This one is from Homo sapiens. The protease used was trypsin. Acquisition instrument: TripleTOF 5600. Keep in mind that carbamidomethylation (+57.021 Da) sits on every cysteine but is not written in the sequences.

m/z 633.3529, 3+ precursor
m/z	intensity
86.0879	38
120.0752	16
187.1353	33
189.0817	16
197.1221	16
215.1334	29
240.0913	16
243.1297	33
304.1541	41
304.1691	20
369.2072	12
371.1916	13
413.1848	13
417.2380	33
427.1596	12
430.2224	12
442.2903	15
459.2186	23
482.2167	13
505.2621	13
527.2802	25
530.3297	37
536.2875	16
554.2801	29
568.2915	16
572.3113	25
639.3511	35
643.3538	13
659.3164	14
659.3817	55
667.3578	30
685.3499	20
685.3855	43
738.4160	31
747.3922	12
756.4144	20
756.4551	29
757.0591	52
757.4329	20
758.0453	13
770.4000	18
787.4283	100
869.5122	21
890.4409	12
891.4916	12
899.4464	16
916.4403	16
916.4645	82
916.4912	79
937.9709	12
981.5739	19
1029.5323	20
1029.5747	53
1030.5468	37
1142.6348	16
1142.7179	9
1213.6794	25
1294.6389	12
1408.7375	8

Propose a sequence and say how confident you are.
{"TSQAALLALLEQELIER": 0.99}

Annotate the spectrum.
417.2380 is y3, 530.3297 is y4, 659.3817 is y5, 787.4283 is y6, 916.4645 is y7, 1029.5747 is y8, 1142.6348 is y9, 1213.6794 is y10, 459.2186 is b5, 572.3113 is b6, 685.3855 is b7, 756.4144 is b8, 869.5122 is b9, 770.4000 is y6-NH3, 899.4464 is y7-NH3, 738.4160 is b8-H2O, 371.1916 is internal LEQ

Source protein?
Serine/threonine-protein phosphatase 4 regulatory subunit 1 (PPP4R1, Q8TF05), residues 150 to 166.